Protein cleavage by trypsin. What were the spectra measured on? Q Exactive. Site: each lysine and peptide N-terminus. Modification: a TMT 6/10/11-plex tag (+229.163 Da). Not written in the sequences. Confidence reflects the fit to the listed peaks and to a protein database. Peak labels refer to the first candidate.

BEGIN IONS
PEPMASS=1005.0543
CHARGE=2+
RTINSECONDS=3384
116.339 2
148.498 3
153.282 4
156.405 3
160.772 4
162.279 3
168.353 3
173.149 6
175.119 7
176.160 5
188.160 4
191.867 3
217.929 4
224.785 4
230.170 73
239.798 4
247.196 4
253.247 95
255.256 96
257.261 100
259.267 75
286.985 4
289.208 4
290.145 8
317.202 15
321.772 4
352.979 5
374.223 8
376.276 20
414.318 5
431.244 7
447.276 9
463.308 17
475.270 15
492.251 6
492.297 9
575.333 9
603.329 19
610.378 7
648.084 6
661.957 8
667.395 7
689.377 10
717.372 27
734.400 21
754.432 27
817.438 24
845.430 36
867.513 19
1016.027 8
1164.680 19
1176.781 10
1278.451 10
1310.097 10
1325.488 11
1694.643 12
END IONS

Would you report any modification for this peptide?
The answer is no.

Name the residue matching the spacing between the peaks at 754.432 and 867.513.
Between the peaks lies a gap of 113.081, matching leucine or isoleucine (L/I), for which the residue mass is 113.084.

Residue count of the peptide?
15 residues long.

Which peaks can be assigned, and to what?
230.17	whole tag
289.21	a(1)+
317.20	b(1)+
374.22	b(2)+
376.28	y(1)+
447.28	a(3)+
463.31	y(2)+
475.27	b(3)+
575.33	a(4)+
603.33	b(4)+
610.38	y(3)+
667.40	y(4)+
689.38	a(5)+
717.37	b(5)+
754.43	y(5)+
817.44	a(6)+
845.43	b(6)+
867.51	y(6)+
1164.68	y(9)+

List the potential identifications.
SGTQNQPSLLSGFSK (99%)

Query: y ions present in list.
y1, y2, y3, y4, y5, y6 and y9.